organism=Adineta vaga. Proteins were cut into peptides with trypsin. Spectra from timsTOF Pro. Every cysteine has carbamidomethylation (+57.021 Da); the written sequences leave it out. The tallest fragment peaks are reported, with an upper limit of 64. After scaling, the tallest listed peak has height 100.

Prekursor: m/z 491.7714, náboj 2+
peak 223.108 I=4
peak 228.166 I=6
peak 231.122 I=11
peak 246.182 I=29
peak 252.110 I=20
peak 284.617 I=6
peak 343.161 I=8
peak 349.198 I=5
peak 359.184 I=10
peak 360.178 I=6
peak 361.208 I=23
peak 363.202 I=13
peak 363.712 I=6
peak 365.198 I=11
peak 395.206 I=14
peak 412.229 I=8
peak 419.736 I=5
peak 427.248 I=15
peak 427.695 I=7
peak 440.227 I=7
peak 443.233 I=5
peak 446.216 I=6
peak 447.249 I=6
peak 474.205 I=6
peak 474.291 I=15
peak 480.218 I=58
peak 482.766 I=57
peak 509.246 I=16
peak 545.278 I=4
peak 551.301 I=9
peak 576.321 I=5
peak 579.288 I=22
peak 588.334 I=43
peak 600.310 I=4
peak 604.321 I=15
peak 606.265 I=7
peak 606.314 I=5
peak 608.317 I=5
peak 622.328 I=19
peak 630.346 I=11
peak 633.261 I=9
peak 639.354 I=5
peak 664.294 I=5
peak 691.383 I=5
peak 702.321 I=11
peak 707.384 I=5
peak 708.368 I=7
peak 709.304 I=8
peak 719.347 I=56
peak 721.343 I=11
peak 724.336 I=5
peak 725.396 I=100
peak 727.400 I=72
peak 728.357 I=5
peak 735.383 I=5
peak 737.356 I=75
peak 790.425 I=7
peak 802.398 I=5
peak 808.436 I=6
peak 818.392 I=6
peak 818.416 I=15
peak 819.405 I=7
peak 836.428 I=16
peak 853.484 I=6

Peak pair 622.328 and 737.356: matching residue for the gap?
It works out to 115.028, which fits aspartate (D) (residue mass 115.027).

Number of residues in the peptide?
Number of residues: 8.

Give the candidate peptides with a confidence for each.
EKHNIDVK (99%)

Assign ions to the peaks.
246.182 = y2 | 361.208 = y3 | 474.291 = y4 | 588.334 = y5 | 725.396 = y6 | 363.202 = y6^2 | 853.484 = y7 | 427.248 = y7^2 | 395.206 = b3 | 509.246 = b4 | 622.328 = b5 | 737.356 = b6 | 836.428 = b7 | 707.384 = y6-18 | 708.368 = y6-17 | 604.321 = b5-18 | 719.347 = b6-18 | 360.178 = b6-18^2 | 818.416 = b7-18 | 819.405 = b7-17 | 808.436 = a7 | 482.766 = parent-18^2 | 252.110 = int(HN) | 343.161 = int(NID) | 480.218 = int(HNID)

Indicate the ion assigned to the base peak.
You are looking at y6 at m/z 725.396, which corresponds to the last 6 residues (HNIDVK), charge 1+.

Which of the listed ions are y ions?
y2, y3, y4, y5, y6 and y7.

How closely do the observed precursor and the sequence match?
Compared with the calculated m/z (491.7694), the error amounts to +4.0 ppm.